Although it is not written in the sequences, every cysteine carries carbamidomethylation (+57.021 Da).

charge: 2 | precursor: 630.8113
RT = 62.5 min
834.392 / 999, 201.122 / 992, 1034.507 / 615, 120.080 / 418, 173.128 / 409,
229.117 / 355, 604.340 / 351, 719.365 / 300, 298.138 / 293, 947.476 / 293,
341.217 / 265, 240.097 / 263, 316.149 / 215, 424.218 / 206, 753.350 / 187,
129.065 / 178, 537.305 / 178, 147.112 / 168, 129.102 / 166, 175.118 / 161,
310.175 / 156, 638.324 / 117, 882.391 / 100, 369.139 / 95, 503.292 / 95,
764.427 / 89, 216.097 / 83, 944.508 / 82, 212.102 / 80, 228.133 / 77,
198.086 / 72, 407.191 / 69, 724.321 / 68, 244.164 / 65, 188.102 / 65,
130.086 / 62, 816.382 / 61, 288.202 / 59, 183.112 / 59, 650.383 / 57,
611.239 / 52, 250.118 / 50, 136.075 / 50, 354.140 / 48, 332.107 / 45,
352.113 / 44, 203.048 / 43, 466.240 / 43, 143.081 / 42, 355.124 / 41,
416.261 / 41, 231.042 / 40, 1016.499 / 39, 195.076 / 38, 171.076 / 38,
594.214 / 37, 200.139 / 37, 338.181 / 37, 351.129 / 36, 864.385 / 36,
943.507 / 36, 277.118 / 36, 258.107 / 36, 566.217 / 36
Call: [-17.0265]-QQEQNIINYK
Estimated confidence: confident, 99%
Molecular formula: C55H85N15O19
Theoretical neutral mass: 1259.6146 Da
Error: -5.2 ppm
Matched intensity: 20%
Backbone bonds with an ion: 8 of 9
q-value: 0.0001
Protein: Alpha-actinin-3 (Actn3, O88990)
Protein's organism: Mus musculus
Residues the ladder does not order: Q1-Q2
What each peak is:
y1-H2O: 129.102
y1-NH3: 130.086
imm. Y: 136.075
y1: 147.112
a2: 212.102
b2: 240.097
y2: 310.175
b3-H2O: 351.129
b3-NH3: 352.113
b3: 369.139
y3-NH3: 407.191
y3: 424.218
y4: 537.305
b5-NH3: 594.214
b5: 611.239
y5: 650.383
b6: 724.321
y6: 764.427

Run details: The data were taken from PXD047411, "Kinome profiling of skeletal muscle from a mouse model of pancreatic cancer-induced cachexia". Origin (species): Mus musculus. The sample: strain: C57BL/6J; material: quadriceps muscle; extract: multiplexed kinase inhibitor bead enrichment. Peptides were generated by digestion with trypsin. Instrument: Q Exactive HF; fragmentation: HCD.